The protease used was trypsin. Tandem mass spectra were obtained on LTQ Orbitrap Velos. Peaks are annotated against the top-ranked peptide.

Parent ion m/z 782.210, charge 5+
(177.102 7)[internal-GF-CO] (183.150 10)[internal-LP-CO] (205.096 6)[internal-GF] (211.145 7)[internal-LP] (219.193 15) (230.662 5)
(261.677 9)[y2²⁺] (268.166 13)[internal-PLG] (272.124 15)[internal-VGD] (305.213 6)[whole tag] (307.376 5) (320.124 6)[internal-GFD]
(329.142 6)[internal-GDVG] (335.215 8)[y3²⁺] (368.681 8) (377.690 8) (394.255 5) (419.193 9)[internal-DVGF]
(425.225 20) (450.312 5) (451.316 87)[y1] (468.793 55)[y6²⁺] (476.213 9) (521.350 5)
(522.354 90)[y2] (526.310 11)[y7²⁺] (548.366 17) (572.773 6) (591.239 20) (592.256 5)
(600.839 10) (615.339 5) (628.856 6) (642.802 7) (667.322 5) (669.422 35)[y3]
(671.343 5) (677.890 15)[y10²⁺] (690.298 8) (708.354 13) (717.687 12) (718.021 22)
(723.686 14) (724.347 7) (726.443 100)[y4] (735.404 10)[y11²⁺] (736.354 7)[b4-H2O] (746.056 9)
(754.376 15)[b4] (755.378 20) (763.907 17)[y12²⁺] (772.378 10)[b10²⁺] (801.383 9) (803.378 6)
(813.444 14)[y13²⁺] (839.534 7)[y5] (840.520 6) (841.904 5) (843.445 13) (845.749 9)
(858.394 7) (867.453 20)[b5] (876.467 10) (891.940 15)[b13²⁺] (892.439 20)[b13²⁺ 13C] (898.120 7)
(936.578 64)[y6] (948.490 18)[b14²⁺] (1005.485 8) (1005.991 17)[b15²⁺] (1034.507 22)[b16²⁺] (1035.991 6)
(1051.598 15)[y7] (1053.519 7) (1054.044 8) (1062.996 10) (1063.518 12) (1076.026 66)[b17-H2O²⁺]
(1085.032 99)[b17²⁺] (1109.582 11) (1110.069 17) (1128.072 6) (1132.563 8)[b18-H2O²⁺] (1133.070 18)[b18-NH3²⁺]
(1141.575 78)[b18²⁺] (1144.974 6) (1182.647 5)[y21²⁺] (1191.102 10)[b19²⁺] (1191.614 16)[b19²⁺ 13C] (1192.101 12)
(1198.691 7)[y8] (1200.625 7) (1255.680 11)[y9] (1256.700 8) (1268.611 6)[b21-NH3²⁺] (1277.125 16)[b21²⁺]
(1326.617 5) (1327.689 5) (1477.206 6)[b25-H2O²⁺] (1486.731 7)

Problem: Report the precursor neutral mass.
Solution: M = (m/z − 1.00728) × 5 = 3906.014 Da.

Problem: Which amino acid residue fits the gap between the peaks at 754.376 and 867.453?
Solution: A difference of 113.077 is observed; it matches leucine or isoleucine (L/I), residue mass 113.084.

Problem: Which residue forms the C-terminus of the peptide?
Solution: Lysine (K).

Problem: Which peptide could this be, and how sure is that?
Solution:
1) [+304.2054]-M[+15.9949]SQSLPFM[+15.9949]ERPAALDGTLVGDVGFDPLGFAK[+304.2054] (99%)